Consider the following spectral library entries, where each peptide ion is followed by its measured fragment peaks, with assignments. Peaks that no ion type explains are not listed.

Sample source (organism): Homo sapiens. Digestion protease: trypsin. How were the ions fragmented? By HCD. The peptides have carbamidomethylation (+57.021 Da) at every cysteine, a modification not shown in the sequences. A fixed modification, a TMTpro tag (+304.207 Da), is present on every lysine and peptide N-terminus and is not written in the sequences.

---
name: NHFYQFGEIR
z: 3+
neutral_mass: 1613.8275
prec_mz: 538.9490
mzs: [110.071, 112.087, 120.080, 136.075, 158.092, 175.118, 187.071, 205.096, 257.138, 270.148, 271.176, 278.662, 285.134, 288.202, 292.129, 305.214, 334.139, 352.196, 366.196, 391.263, 419.258, 433.728, 457.239, 462.197, 474.266, 497.756, 528.321, 556.316, 604.307, 621.333, 675.391, 703.385, 731.382, 732.365, 749.391, 866.452, 895.425, 912.454, 1042.497, 1059.521]
intensities: [76, 2, 100, 20, 4, 19, 6, 3, 2, 4, 7, 42, 2, 27, 6, 2, 5, 12, 2, 6, 62, 3, 2, 2, 11, 3, 19, 52, 4, 24, 2, 4, 5, 13, 27, 1, 2, 39, 1, 12]
ion: ["H immonium", "R-NH3 immonium", "F immonium", "Y immonium", "y1-NH3", "y1", "internal GE", "internal FG", "internal HF-CO", "b2-NH3^2", "y2-NH3", "b2^2", "internal HF", "y2", "internal YQ", "intact tag", "internal FGE", "b3^2", "y6-H2O^2", "a1", "b1", "b4^2", "y4-NH3", "internal QFGE", "y4", "b5^2", "a2", "b2", "y5-NH3", "y5", "a3", "b3", "y6-H2O", "y6-NH3", "y6", "b4", "y7-NH3", "y7", "y8-NH3", "y8"]
Match confidence: 0.99

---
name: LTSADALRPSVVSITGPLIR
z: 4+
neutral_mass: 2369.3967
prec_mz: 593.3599
mzs: [155.081, 159.076, 173.128, 175.119, 183.149, 201.123, 211.144, 215.139, 249.674, 256.129, 268.166, 271.177, 284.161, 288.203, 305.215, 369.213, 390.304, 401.287, 418.300, 481.313, 498.340, 519.348, 538.334, 555.361, 566.836, 567.338, 588.369, 606.380, 649.874, 650.375, 656.408, 658.879, 659.379, 677.416, 708.413, 708.914, 757.947, 758.448, 769.492, 801.463, 801.964, 838.515, 856.524, 863.481]
intensities: [7, 6, 23, 26, 7, 5, 6, 4, 17, 6, 7, 8, 4, 7, 4, 4, 4, 10, 15, 6, 37, 7, 6, 63, 12, 12, 7, 9, 6, 6, 100, 22, 27, 4, 45, 60, 22, 36, 11, 33, 61, 4, 28, 5]
ion: ["internal GP", "internal SA", "internal SI-CO", "y1", "internal PL-CO", "internal SI", "internal PL", "internal IT", "y4^2", "internal TGP", "internal GPL", "y2-NH3", "internal PSV", "y2", "intact tag", "internal ITGP", "a1", "y3", "b1", "y4-NH3", "y4", "b2", "y5-NH3", "y5", "b8^2", "b8^2 isotope", "b3-H2O", "b3", "b10-H2O^2", "b10-H2O^2 isotope", "y6", "b10^2", "b10^2 isotope", "b4", "b11^2", "b11^2 isotope", "b12^2", "b12^2 isotope", "y7", "b13^2", "b13^2 isotope", "y8-H2O", "y8", "b6"]
Match confidence: 0.99